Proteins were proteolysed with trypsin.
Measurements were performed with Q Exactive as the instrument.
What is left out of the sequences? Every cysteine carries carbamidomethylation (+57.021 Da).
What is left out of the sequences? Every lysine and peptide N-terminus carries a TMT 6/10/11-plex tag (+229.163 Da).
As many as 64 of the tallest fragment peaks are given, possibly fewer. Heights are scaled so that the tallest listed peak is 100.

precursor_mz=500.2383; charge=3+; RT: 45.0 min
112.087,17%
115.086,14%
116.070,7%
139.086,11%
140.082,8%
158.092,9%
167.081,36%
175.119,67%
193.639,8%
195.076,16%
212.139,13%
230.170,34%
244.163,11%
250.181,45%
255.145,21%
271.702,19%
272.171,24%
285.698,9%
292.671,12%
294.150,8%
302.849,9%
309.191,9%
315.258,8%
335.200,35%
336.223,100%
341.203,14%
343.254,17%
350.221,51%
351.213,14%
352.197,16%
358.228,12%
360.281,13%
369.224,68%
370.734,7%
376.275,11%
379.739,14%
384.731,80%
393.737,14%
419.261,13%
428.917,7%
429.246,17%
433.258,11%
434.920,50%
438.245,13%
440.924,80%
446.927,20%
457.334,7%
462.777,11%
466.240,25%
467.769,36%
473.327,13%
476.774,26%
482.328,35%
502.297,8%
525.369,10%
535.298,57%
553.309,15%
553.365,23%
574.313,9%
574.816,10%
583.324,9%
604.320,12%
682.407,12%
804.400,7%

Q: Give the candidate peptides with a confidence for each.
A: LRAES[Phospho]PS[Phospho]PPR, 99%

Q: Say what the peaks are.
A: immonium R-NH3 112.09, y1-NH3 158.09, y1 175.12, whole tag 230.17, b2²⁺ 250.18, y2-NH3 255.15, y2 272.17, b3²⁺ 285.70, a1 315.26, b1 343.25, b4²⁺ 350.22, y3-H2O 351.21, y3-NH3 352.20, y3 369.22, b5-H3PO4²⁺ 384.73, b6-H3PO4²⁺ 433.26, y4-H3PO4 438.25, b2-NH3 482.33, y5-H3PO4 535.30, b3-NH3 553.37, b4-NH3 682.41